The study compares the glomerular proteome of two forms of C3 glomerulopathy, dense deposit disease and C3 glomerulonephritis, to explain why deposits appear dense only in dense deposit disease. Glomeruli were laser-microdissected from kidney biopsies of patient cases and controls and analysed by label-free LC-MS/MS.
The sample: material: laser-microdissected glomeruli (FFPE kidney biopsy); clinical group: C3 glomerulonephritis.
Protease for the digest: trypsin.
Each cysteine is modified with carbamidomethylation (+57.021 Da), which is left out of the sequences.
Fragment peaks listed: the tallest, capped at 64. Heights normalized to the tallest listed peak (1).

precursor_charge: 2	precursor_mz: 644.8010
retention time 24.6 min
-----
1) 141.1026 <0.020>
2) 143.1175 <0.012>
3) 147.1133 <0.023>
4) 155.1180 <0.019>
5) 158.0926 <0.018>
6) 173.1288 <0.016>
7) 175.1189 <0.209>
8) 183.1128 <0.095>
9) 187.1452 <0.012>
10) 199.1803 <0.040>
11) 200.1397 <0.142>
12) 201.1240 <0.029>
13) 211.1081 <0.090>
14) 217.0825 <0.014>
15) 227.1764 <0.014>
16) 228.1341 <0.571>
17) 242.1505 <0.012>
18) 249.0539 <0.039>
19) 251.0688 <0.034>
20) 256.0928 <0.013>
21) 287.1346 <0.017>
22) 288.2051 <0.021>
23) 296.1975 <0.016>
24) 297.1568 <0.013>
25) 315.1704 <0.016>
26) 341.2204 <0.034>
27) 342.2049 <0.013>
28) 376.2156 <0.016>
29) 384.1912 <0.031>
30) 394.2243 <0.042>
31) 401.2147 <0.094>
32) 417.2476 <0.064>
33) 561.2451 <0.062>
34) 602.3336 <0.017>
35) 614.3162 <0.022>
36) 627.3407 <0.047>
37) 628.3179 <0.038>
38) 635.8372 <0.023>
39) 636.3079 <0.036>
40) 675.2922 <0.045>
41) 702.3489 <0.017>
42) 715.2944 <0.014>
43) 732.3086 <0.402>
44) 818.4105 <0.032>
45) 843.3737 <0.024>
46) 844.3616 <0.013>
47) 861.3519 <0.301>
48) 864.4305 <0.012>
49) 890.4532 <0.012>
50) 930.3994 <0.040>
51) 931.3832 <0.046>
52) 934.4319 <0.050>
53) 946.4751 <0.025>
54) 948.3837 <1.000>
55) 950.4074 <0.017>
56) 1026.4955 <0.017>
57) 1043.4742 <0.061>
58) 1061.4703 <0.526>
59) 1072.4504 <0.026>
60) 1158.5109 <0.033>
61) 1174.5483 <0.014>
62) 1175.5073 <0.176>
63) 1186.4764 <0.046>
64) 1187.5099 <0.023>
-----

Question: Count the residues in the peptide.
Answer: Residue count: 11.

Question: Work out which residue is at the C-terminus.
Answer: Arginine (R).

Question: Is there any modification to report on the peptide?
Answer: Modifications to report: none.

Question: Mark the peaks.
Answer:
158.0926 y1-NH3
173.1288 internal IS-CO
175.1189 y1
183.1128 internal IS-H2O
200.1397 a2
201.1240 internal IS
211.1081 b2-NH3
217.0825 internal SE
228.1341 b2
287.1346 y2-NH3
341.2204 b3
384.1912 y3-NH3
401.2147 y3
561.2451 y4
614.3162 b6
675.2922 y5
732.3086 y6
861.3519 y7
948.3837 y8
1061.4703 y9
1175.5073 y10

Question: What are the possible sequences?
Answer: INISEGNCPER 0.99

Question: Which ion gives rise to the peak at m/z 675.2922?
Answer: That peak, m/z 675.2922, is y5: the last 5 residues (NCPER), charge 1+.